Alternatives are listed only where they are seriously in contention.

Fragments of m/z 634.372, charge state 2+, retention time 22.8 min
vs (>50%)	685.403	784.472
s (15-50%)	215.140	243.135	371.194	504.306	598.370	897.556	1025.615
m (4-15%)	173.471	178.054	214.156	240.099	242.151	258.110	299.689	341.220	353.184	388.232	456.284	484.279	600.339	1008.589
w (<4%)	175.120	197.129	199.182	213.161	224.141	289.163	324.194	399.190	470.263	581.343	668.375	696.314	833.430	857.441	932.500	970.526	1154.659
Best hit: IEQLVSPIVNR - 0.99
Modifications: none; Chemical formula: C56H98N16O17; Matched intensity: 91%; Backbone bonds with an ion: 9 of 10; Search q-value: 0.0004; Protein: Chaperone protein DnaK (hsp70, Q1Q6N6); Position in protein: 281-291; Neutral mass: 1266.729 Da; Order taken from the database: P7-I8
Peak annotations: 685.403 y6, 784.472 y7, 371.194 b3, 598.370 y5, 897.556 y8, 1025.615 y9, 243.135 b2, 215.140 a2, 504.306 y9-18^2+, 258.110 int(EQ), 484.279 b4, 353.184 b3-18, 214.156 int(QL-28), 242.151 int(QL), 1008.589 y9-17, 341.220 int(QLV), 240.099 int(EQ-18), 299.689 y5^2+, 456.284 a4, 388.232 y3, 175.120 y1, 470.263 int(EQLV), 289.163 y2, 1154.659 y10, 668.375 y6-17, 581.343 y5-17, 213.161 int(LV)

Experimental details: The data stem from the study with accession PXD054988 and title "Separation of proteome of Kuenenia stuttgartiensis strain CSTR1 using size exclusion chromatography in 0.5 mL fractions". The sample is from Candidatus Kuenenia stuttgartensis. Protease for the digest: trypsin. Tandem mass spectra were obtained on Orbitrap Fusion by means of HCD fragmentation.